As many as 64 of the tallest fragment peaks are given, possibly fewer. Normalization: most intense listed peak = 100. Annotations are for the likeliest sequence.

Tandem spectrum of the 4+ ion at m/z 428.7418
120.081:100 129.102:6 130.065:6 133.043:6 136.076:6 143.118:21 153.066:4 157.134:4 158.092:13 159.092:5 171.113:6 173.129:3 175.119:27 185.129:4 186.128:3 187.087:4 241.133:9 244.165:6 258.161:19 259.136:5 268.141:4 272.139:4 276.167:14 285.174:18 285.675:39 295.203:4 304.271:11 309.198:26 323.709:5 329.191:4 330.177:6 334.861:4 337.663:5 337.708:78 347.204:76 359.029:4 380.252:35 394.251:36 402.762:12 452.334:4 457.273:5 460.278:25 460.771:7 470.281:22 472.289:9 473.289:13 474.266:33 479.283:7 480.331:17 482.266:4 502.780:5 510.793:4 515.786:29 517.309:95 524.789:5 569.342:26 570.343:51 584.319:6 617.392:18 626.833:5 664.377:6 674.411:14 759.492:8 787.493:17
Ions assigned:
- imm. F, 120.081
- imm. C(cam), 133.043
- internal-GL-CO, 143.118
- internal-IA-CO, 157.134
- y1-NH3, 158.092
- internal-GL, 171.113
- y1, 175.119
- internal-IA, 185.129
- y2, 276.167
- b5++, 309.198
- y3-H2O, 329.191
- y3-NH3, 330.177
- b6++, 337.708
- y3, 347.204
- b7++, 394.251
- a4, 452.334
- b8++, 474.266
- b4, 480.331
- b9-H2O++, 515.786
- y5, 517.309
- b9++, 524.789
- b5, 617.392
- b11++, 626.833
- y6, 664.377
- b6, 674.411
- b7, 787.493
Potential peptides: {"RPILHGLC(cam)TFGIATR": 0.99}
Chemical formula: C76H126N24O19S | Calculated monoisotopic mass: 1710.9352 Da | Precursor error: +1.7 ppm | Measured neutral mass: 1710.938 Da

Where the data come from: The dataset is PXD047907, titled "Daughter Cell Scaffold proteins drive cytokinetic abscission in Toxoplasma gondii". The sample was taken from Toxoplasma gondii GT1. Recorded for this sample: material: tachyzoites. Proteins were cut into peptides with trypsin. Instrument for these spectra: Q Exactive.